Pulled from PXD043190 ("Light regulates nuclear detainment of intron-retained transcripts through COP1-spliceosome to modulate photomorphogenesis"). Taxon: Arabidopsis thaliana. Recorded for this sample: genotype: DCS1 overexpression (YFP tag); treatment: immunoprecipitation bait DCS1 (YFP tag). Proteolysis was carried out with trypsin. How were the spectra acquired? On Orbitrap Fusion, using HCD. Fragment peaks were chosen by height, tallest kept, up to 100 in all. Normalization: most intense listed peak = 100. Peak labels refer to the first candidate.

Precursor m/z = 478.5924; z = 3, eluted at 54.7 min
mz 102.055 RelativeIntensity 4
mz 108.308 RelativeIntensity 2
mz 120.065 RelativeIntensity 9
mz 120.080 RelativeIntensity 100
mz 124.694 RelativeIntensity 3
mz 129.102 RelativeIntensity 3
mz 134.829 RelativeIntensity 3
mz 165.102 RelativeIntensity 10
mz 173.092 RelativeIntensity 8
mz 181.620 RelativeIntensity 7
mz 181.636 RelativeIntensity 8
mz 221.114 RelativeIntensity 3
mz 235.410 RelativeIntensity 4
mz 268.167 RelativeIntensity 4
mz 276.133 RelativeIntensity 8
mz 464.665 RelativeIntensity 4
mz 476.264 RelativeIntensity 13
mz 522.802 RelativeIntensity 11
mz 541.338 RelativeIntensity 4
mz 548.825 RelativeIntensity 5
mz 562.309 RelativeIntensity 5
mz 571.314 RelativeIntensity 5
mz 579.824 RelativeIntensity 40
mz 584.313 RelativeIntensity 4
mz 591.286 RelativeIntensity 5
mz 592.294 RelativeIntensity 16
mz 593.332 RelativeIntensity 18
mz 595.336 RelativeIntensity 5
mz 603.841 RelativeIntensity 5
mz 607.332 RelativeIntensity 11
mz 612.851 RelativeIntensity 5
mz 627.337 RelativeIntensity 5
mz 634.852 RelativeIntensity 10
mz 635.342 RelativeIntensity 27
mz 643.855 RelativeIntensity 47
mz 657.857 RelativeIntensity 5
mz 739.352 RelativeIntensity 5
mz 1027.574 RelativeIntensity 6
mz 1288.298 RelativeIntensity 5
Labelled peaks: 120.065 is y1, 221.114 is y2, 522.802 is y9^2+, 579.824 is y10^2+, 643.855 is y11^2+, 276.133 is b2, 607.332 is b10^2+, 657.857 is b11^2+, 102.055 is y1-H2O, 1027.574 is y9-NH3, 571.314 is y10-NH3^2+, 634.852 is y11-H2O^2+, 635.342 is y11-NH3^2+, 173.092 is int. AT, 268.167 is int. PVA, 120.080 is F immonium
Peptide matches:
  FQNPFRRPVATT (confidence 85%)
  anything else (confidence 15%)
Modifications: none | Calculated mass: 1432.7575 Da | Intensity explained: 68% | Backbone bonds with an ion: 5 of 11 | Order not fixed by the main ion series: P4-A10